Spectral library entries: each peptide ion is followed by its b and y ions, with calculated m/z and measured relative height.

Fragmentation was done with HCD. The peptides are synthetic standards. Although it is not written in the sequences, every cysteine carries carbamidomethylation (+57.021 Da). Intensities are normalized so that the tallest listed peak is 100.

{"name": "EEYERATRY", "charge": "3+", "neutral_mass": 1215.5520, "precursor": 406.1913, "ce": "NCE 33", "x": [182.081, 333.688, 338.182, 398.209, 439.230, 479.741, 510.267, 544.262], "height": [8, 23, 3, 100, 6, 69, 15, 12], "assignment": ["y1", "y5^2", "y2", "y6^2", "y3", "y7^2", "y4", "y8^2"]}

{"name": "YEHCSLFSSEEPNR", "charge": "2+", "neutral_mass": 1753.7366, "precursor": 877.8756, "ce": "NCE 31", "x": [175.119, 386.215, 430.172, 515.257, 590.203, 644.300, 677.235, 731.332, 731.823, 790.319, 796.344, 818.364, 937.387, 965.432, 1024.419, 1078.516, 1165.548, 1240.494, 1325.579, 1369.536, 1462.638], "height": [3, 24, 31, 13, 13, 5, 7, 13, 100, 13, 7, 33, 11, 38, 2, 17, 44, 5, 43, 6, 5], "assignment": ["y1", "y3", "b3", "y4", "b4", "y5", "b5", "y6", "y12^2", "b6", "y13^2", "y7", "b7", "y8", "b8", "y9", "y10", "b10", "y11", "b11", "y12"]}

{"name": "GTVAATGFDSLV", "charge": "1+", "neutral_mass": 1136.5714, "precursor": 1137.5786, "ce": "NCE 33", "x": [159.076, 231.170, 258.145, 329.182, 400.219, 433.229, 501.267, 558.288, 705.357, 738.367, 907.416], "height": [28, 13, 57, 100, 48, 5, 20, 33, 13, 8, 8], "assignment": ["b2", "y2", "b3", "b4", "b5", "y4", "b6", "b7", "b8", "y7", "b10"]}

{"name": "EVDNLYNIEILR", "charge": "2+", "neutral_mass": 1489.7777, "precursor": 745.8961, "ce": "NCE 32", "x": [175.119, 229.118, 288.203, 344.145, 401.287, 458.188, 530.330, 571.272, 643.414, 757.457, 920.520, 1033.604, 1147.647, 1262.674], "height": [17, 10, 17, 3, 14, 7, 24, 8, 19, 54, 100, 19, 14, 25], "assignment": ["y1", "b2", "y2", "b3", "y3", "b4", "y4", "b5", "y5", "y6", "y7", "y8", "y9", "y10"]}

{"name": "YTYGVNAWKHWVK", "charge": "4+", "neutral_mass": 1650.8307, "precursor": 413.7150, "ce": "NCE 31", "x": [147.113, 246.181, 265.118, 285.163, 408.893, 432.261, 442.250, 485.203, 534.791, 569.319, 584.325, 612.835, 694.367, 697.414, 883.494, 954.531, 1068.574], "height": [100, 30, 39, 6, 4, 32, 31, 19, 40, 62, 16, 79, 12, 35, 27, 13, 10], "assignment": ["y1", "y2", "b2", "y4^2", "y10^3", "y3", "y6^2", "b4", "y8^2", "y4", "y9^2", "y10^2", "y11^2", "y5", "y6", "y7", "y8"]}

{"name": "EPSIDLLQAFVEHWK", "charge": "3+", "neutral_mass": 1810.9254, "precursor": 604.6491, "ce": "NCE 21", "x": [333.192, 458.737, 522.767, 579.309, 635.851, 693.364, 698.362, 749.906, 793.422, 845.430, 916.468, 1044.526], "height": [2, 1, 4, 10, 12, 100, 2, 10, 41, 2, 3, 1], "assignment": ["y2", "y7^2", "y8^2", "y9^2", "y10^2", "y11^2", "y5", "y12^2", "y13^2", "y6", "y7", "y8"]}

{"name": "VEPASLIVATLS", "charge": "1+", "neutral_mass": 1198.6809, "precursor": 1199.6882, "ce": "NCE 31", "x": [229.118, 484.240, 597.324, 710.408, 809.477, 880.514, 971.577, 981.562], "height": [10, 12, 62, 100, 51, 19, 6, 9], "assignment": ["b2", "b5", "b6", "b7", "b8", "b9", "y10", "b10"]}

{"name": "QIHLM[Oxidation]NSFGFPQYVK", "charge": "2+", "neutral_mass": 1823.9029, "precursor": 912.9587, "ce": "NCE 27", "x": [147.113, 246.181, 379.209, 409.245, 492.293, 596.284, 634.356, 639.328, 644.811, 781.424, 790.372, 792.387, 838.446, 840.403, 848.929, 985.514, 987.472, 1072.546, 1186.589, 1191.562, 1333.625, 1416.673, 1446.709, 1583.767], "height": [13, 13, 28, 11, 11, 4, 71, 5, 4, 6, 9, 100, 14, 5, 5, 7, 6, 10, 18, 46, 23, 5, 19, 8], "assignment": ["y1", "y2", "b3", "y3", "b4", "b10^2", "y5", "b5", "b11^2", "y6", "b13^2", "y13^2", "y7", "b7", "y14^2", "y8", "b8", "y9", "y10", "b10", "y11", "b12", "y12", "y13"]}

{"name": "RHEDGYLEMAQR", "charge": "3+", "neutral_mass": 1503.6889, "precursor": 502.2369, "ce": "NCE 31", "x": [175.119, 187.611, 212.109, 253.131, 269.622, 294.167, 298.133, 303.178, 374.215, 379.664, 423.210, 436.206, 484.237, 500.728, 505.255, 538.237, 595.258, 634.298, 747.382, 758.322, 871.406, 910.445, 967.467, 1000.448], "height": [14, 1, 2, 2, 9, 5, 17, 10, 40, 12, 4, 6, 1, 10, 80, 14, 52, 100, 34, 98, 18, 2, 2, 11], "assignment": ["y1", "y3^2", "b3^2", "y4^2", "b4^2", "b2", "b5^2", "y2", "y3", "b6^2", "b3", "b7^2", "y8^2", "b8^2", "y4", "b4", "b5", "y5", "y6", "b6", "b7", "y7", "y8", "b8"]}

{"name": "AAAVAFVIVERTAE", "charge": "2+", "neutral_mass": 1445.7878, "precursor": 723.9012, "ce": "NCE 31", "x": [143.081, 148.060, 214.119, 219.098, 313.187, 320.145, 384.224, 476.246, 531.293, 532.293, 605.289, 630.361, 704.357, 743.445, 817.441, 916.510, 1063.578, 1127.657, 1134.615, 1228.705, 1233.684, 1299.742, 1304.721], "height": [24, 27, 85, 7, 57, 3, 31, 24, 34, 8, 30, 12, 55, 4, 100, 72, 74, 5, 78, 3, 7, 3, 5], "assignment": ["b2", "y1", "b3", "y2", "b4", "y3", "b5", "y4", "b6", "y9^2", "y5", "b7", "y6", "b8", "y7", "y8", "y9", "b11", "y10", "b12", "y11", "b13", "y12"]}

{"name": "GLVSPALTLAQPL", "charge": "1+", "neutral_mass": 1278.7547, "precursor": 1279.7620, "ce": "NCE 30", "x": [132.102, 229.155, 270.181, 357.213, 454.266, 525.303, 638.387, 642.382, 739.435, 755.466, 852.519, 923.556, 1051.615], "height": [18, 45, 23, 35, 22, 52, 97, 13, 94, 7, 50, 100, 50], "assignment": ["y1", "y2", "b3", "y3", "b5", "b6", "b7", "y6", "b8", "y7", "b9", "y9", "b11"]}

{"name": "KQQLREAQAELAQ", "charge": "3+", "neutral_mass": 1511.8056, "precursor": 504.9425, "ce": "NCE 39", "x": [147.076, 218.114, 257.161, 385.219, 392.227, 427.746, 491.775, 527.294, 591.815, 648.357, 654.405, 783.447, 854.484, 982.543, 1053.580, 1182.623], "height": [100, 25, 4, 2, 1, 6, 22, 32, 47, 6, 2, 2, 5, 4, 3, 10], "assignment": ["y1", "y2", "b2", "b3", "b6^2", "b7^2", "b8^2", "b9^2", "b10^2", "b11^2", "b5", "b6", "b7", "b8", "b9", "b10"]}

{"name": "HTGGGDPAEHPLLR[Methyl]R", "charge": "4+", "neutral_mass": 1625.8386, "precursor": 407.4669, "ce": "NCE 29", "x": [175.119, 239.114, 269.177, 311.633, 334.732, 335.870, 353.157, 368.221, 403.261, 410.178, 467.783, 503.301, 525.205, 551.828, 637.852, 666.363, 668.457, 693.295, 694.873], "height": [24, 28, 5, 6, 40, 2, 5, 81, 66, 22, 66, 100, 74, 83, 2, 5, 10, 2, 6], "assignment": ["y1", "b2", "y6^3", "b7^2", "y5^2", "y8^3", "b4", "y9^3", "y6^2", "b5", "y7^2", "y8^2", "b6", "y9^2", "y11^2", "y12^2", "y5", "b8", "y13^2"]}

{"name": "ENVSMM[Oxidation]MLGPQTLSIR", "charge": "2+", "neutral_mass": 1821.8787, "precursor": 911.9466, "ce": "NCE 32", "x": [175.119, 244.093, 288.203, 343.161, 375.235, 430.193, 488.319, 561.234, 589.367, 708.269, 814.478, 839.310, 847.425, 871.500, 952.394, 984.584, 1115.624, 1262.660, 1393.700, 1480.732], "height": [12, 26, 5, 6, 15, 3, 8, 3, 7, 3, 36, 5, 2, 100, 2, 37, 20, 19, 8, 12], "assignment": ["y1", "b2", "y2", "b3", "y3", "b4", "y4", "b5", "y5", "b6", "y7", "b7", "y15^2", "y8", "b8", "y9", "y10", "y11", "y12", "y13"]}